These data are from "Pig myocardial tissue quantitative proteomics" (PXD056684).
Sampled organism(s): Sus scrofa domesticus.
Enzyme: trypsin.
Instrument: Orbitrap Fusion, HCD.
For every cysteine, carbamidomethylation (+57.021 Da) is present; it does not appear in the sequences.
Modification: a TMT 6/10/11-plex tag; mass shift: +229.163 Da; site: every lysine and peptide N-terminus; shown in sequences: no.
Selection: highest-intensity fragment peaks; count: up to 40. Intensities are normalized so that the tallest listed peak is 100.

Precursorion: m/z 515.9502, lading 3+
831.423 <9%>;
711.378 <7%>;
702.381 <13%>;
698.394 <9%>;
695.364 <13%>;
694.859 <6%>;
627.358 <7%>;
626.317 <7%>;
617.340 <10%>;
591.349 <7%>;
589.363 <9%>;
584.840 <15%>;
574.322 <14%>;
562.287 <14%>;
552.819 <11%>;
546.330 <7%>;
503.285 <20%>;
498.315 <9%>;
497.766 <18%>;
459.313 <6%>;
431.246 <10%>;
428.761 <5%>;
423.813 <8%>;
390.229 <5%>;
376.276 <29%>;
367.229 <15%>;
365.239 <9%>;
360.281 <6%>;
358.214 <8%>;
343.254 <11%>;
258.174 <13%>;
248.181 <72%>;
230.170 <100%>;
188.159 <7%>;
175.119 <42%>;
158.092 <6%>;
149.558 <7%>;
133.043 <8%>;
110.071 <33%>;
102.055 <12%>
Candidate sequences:
1. LCAQEAEALRR: 0.99
Modifications: only the fixed ones
Calculated monoisotopic mass: 1544.8296 Da
Matched intensity: 46%
Bond coverage: 7 of 10
Order not shown by the fragments: A6-E7, A8-R10
Fragment matches: 230.17 tag ion, 175.12 y1, 503.29 b2, 574.32 b3, 258.17 y4²⁺, 702.38 b4, 102.06 immonium E, 343.25 b1, 831.42 b5, 498.32 y4-NH3, 698.39 y6-NH3, 133.04 immonium C(cam), 358.21 y6²⁺, 546.33 a3, 627.36 y5-NH3, 158.09 y1-NH3